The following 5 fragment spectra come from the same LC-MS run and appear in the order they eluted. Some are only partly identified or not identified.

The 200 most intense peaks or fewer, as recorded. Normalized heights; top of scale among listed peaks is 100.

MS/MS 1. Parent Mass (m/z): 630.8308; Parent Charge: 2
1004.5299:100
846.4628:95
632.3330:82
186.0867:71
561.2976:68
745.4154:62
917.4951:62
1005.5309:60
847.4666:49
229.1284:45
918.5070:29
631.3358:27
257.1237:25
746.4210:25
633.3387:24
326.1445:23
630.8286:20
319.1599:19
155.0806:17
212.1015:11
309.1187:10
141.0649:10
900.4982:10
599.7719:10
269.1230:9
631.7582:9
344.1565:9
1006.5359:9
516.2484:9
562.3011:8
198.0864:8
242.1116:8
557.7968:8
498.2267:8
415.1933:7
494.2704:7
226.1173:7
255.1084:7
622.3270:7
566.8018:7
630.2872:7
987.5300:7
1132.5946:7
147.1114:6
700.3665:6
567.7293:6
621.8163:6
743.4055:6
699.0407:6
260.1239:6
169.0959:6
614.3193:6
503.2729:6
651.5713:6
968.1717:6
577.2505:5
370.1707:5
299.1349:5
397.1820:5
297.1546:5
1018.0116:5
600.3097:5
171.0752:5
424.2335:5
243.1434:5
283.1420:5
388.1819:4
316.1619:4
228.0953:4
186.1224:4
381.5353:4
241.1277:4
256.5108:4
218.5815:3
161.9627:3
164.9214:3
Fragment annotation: 147.1114 y1, 319.1599 y3, 561.2976 y5, 745.4154 y7, 846.4628 y8, 917.4951 y9, 1004.5299 y10, 1132.5946 y12, 566.8018 y12^2, 186.0867 b3, 257.1237 b4, 344.1565 b5, 415.1933 b6, 516.2484 b7, 700.3665 b9, 614.3193 y6-H2O, 557.7968 y12-H2O^2, 326.1445 b5-H2O, 397.1820 b6-H2O, 498.2267 b7-H2O, 229.1284 a4, 316.1619 a5, 621.8163 p-H2O^2, 622.3270 p-NH3^2, 630.8286 p^2, 242.1116 int. SAT-H2O, 243.1434 int. GK[Carbamidomethyl], 260.1239 int. SAT, 562.3011 y5+i, 631.3358 p^2+i, 746.4210 y7+i, 847.4666 y8+i, 1005.5309 y10+i, 1006.5359 y10+2i
Sequence: GAGASATLAGK[Carbamidomethyl]GDK
Est. probability: 70%

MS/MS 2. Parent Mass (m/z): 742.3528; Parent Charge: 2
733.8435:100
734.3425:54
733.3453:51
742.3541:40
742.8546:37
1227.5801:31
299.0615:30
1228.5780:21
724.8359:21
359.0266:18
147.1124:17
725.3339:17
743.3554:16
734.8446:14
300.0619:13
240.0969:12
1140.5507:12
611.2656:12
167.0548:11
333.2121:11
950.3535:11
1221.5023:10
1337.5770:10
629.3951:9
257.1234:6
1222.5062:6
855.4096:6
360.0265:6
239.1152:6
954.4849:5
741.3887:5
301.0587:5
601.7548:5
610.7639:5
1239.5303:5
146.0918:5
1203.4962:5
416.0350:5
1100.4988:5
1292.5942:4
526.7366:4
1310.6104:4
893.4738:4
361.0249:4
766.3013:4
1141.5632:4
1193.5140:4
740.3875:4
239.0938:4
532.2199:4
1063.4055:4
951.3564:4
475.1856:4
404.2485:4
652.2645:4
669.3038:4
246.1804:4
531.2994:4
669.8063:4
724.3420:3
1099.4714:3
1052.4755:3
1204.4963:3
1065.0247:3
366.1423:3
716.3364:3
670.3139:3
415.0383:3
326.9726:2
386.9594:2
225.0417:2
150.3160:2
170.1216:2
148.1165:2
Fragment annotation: 147.1124 y1, 246.1804 y2, 333.2121 y3, 404.2485 y4, 855.4096 y8, 954.4849 y9, 1140.5507 y11, 1227.5801 y12, 257.1234 b2, 766.3013 b7, 239.1152 b2-H2O, 240.0969 b2-NH3, 1221.5023 b12-NH3, 733.3453 p-H2O^2, 733.8435 p-NH3^2, 742.3541 p^2, 148.1165 y1+i, 734.3425 p-NH3^2+i, 734.8446 p-NH3^2+2i, 742.8546 p^2+i, 743.3554 p^2+2i, 1141.5632 y11+i, 1222.5062 b12-NH3+i, 1228.5780 y12+i
Sequence: QQSGEVDSNLASVK + a sodium ion in place of a proton (+21.982 Da) (site open)
Est. probability: 90%
Taxon: Bdellovibrio bacteriovorus

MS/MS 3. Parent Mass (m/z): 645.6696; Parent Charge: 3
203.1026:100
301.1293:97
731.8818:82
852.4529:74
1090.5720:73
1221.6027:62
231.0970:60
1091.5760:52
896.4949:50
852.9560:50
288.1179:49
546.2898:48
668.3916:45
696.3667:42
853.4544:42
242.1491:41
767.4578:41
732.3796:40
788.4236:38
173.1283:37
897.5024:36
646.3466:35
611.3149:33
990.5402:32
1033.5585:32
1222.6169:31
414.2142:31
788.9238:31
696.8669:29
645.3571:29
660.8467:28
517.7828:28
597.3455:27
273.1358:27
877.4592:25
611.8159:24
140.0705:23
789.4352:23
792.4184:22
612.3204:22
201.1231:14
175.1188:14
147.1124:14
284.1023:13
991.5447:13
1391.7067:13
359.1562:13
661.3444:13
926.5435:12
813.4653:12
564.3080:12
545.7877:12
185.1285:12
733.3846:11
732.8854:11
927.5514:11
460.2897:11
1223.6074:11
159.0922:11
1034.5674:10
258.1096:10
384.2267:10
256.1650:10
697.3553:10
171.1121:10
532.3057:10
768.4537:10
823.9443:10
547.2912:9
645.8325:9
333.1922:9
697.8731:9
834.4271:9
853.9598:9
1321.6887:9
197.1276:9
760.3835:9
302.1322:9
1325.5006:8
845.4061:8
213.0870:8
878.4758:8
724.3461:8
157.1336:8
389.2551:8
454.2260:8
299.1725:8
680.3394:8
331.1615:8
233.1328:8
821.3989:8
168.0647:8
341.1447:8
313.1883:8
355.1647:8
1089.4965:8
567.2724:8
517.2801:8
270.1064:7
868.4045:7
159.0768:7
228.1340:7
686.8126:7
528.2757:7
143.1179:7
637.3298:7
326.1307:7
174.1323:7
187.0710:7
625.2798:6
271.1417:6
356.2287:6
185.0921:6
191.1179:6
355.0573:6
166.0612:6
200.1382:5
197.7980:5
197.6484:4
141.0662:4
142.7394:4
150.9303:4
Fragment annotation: 175.1188 y1, 389.2551 y3, 460.2897 y4, 597.3455 y5, 299.1725 y5^2, 668.3916 y6, 767.4578 y7, 384.2267 y7^2, 896.4949 y8, 1033.5585 y9, 517.2801 y9^2, 1090.5720 y10, 545.7877 y10^2, 1221.6027 y11, 611.3149 y11^2, 660.8467 y12^2, 1391.7067 y13, 696.3667 y13^2, 731.8818 y14^2, 788.4236 y15^2, 823.9443 y16^2, 852.4529 y17^2, 231.0970 b2, 288.1179 b3, 359.1562 b4, 878.4758 y8-H2O, 213.0870 b2-H2O, 270.1064 b3-H2O, 341.1447 b4-H2O, 454.2260 b5-H2O, 203.1026 a2, 331.1615 a4, 143.1179 int. AV-CO, 157.1336 int. AL-CO, 159.0768 int. EG-CO, 171.1121 int. AV, 185.1285 int. AL, 187.0710 int. EG, 242.1491 int. GAL, 256.1650 int. ALA, 258.1096 int. EGA, 313.1883 int. GALA, 326.1307 int. MGH, 517.7828 y9^2+i, 546.2898 y10^2+i, 611.8159 y11^2+i, 612.3204 y11^2+2i, 661.3444 y12^2+i, 696.8669 y13^2+i, 732.3796 y14^2+i, 732.8854 y14^2+2i, 733.3846 y14^2+3i, 788.9238 y15^2+i, 852.9560 y17^2+i, 853.4544 y17^2+2i, 853.9598 y17^2+3i, 897.5024 y8+i, 1034.5674 y9+i, 1091.5760 y10+i
Sequence: TEGALAAVMGHEVAHATLR via the M+1 peak
Est. probability: 99%
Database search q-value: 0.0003
Residues the ladder does not order: T1-E2, T17-L18

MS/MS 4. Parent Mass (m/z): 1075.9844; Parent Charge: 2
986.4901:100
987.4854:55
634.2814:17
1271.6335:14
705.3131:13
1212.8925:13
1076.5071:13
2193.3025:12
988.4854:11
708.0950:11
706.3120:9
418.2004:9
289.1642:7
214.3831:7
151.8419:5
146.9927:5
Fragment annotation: 289.1642 y2, 418.2004 y3, 634.2814 y5, 705.3131 y6, 986.4901 y9, 1271.6335 y12, 706.3120 y6+i, 987.4854 y9+i, 988.4854 y9+2i
Sequence: ANDTGEEYN[Deamidated]GLPALATDENR
Est. probability: 70%
Other candidates: ANDTGEEYNGLPALATDENR via the M+1 peak, 20%
The extra dalton could be deamidation or an isotope peak.
Taxon: Bdellovibrio bacteriovorus

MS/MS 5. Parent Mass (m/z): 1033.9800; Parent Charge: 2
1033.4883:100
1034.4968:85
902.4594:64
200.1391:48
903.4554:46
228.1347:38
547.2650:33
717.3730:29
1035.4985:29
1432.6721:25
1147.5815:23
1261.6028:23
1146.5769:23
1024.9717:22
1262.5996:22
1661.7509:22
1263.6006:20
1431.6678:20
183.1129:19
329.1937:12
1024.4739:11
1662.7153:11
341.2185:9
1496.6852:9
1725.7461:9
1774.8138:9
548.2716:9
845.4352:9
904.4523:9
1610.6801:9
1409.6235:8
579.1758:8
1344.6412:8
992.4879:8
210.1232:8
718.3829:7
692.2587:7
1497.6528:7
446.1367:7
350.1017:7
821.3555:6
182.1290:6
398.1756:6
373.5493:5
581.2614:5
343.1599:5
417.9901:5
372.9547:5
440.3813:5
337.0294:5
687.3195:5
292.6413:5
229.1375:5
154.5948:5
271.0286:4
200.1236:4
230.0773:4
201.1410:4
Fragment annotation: 329.1937 y3, 547.2650 y5, 717.3730 y7, 845.4352 y9, 902.4594 y10, 1146.5769 y12, 1261.6028 y13, 228.1347 b2, 341.2185 b3, 1344.6412 y14-CH4SO, 1431.6678 y15-CH4SO, 210.1232 b2-H2O, 200.1391 a2, 1024.4739 p-NH3^2, 230.0773 int. ND, 343.1599 int. IND, 350.1017 int. DSM[Oxidation], 201.1410 a2+i, 229.1375 b2+i, 548.2716 y5+i, 718.3829 y7+i, 903.4554 y10+i, 904.4523 y10+2i, 1024.9717 p-NH3^2+i, 1147.5815 y12+i, 1262.5996 y13+i, 1263.6006 y13+2i, 1432.6721 y15-CH4SO+i
Sequence: QVINDSM[Oxidation]DIMGGAGISMGPR via the M+2 peak
Est. probability: 80%
Other candidates: QVIN[Deamidated]DSM[Oxidation]DIMGGAGISMGPR via the M+1 peak, 20%
The extra dalton could be deamidation or an isotope peak.
Taxon: Bdellovibrio bacteriovorus

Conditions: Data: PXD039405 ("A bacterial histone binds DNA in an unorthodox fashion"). Conditions of this sample: organism: Bdellovibrio bacteriovorus; material: cells; extract: whole cell extract; method: Q Exactive, HCD, 120 min gradient. Protease used: trypsin. The data were collected using HCD fragmentation.